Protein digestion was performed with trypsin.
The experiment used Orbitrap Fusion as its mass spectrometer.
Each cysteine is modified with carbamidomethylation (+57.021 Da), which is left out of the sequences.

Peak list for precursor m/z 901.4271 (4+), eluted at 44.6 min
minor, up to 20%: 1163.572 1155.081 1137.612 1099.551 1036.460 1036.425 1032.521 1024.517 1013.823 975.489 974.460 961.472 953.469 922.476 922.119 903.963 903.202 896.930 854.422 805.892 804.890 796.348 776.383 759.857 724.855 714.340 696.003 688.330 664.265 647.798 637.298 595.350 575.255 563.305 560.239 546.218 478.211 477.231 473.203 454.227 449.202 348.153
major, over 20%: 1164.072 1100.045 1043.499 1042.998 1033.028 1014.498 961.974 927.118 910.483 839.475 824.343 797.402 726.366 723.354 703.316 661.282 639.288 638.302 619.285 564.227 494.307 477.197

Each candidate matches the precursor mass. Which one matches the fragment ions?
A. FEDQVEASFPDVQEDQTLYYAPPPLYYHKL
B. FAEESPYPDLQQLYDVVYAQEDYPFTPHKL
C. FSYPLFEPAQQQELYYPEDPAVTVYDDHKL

Selected: B, FAEESPYPDLQQLYDVVYAQEDYPFTPHKL. Matching b and y ions: 0 for A, 19 for B and 0 for C.

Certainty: 0.99
Annotation: b3 (348.153) | a4 (449.202) | int. PDLQ (454.227) | int. PYPD (473.203) | b4 (477.197) | int. YDVV (477.231) | y4 (494.307) | b5-18 (546.218) | b5 (564.227) | y5 (595.350) | b6 (661.282) | y12-18^2 (714.340) | y12^2 (723.354) | a7 (796.348) | y13^2 (804.890) | b7 (824.343) | y7 (839.475) | y14^2 (854.422) | prec-18^4 (896.930) | y15^2 (903.963) | y23^3 (927.118) | y16^2 (961.472) | y16^2 13C (961.974) | y25^3 (1013.823) | b9 (1036.425) | y17^2 (1042.998) | y17^2 13C (1043.499) | y18^2 (1099.551) | y18^2 13C (1100.045) | y19^2 (1163.572) | y19^2 13C (1164.072)
Probable second peptide in the scan: AVMTSFPQLSTGDIDNIIAYTSEVK (3+, m/z 900.78): y5 (563.305) | b6 (637.298) | y6 (726.366) | y7 (797.402) | y8 (910.483) | b9 (975.489) | y10 (1137.612)